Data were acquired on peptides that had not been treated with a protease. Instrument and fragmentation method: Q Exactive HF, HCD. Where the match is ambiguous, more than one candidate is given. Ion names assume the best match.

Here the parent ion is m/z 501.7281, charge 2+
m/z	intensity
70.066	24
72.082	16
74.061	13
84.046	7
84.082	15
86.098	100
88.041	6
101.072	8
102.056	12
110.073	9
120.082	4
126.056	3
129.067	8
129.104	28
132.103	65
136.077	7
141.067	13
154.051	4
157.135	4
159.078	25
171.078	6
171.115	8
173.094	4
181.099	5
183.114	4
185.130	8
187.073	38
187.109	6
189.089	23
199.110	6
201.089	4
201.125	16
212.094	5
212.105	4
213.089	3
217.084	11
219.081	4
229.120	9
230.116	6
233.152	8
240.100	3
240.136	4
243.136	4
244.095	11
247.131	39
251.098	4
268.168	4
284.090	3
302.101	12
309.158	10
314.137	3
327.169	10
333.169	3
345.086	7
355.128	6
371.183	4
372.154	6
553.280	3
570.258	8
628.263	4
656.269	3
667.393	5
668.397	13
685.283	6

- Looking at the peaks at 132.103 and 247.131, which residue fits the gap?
  A residue mass of 115.027, that of aspartate (D), matches the observed gap of 115.028.

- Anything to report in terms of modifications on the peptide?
  No modification to report.

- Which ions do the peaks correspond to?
  70.066 -> imm P | 74.061 -> imm T | 84.046 -> imm E-H2O | 86.098 -> imm L/I | 88.041 -> imm D | 101.072 -> imm Q | 102.056 -> imm E | 129.067 -> int. GA | 132.103 -> y_1 | 159.078 -> a_2 | 171.115 -> int. PT-CO | 181.099 -> int. PT-H2O | 187.073 -> b_2 | 199.110 -> int. PT | 212.105 -> int. TQ-H2O | 213.089 -> int. DP | 229.120 -> y_2-H2O | 230.116 -> int. TQ | 244.095 -> int. GAD | 247.131 -> y_2 | 284.090 -> b_3-H2O | 302.101 -> b_3 | 309.158 -> int. PTQ-H2O | 314.137 -> int. DPT | 327.169 -> int. PTQ | 372.154 -> int. QGAD | 570.258 -> int. PTQGAD | 628.263 -> b_6 | 685.283 -> b_7

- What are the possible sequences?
  GEDPTQGADL, probability 99%

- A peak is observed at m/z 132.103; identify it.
  The peak at m/z 132.103 is y_1: the last residue (L), charge 1+.

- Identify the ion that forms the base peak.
  The signal at m/z 86.098 corresponds to imm L/I, namely the immonium ion of leucine or isoleucine.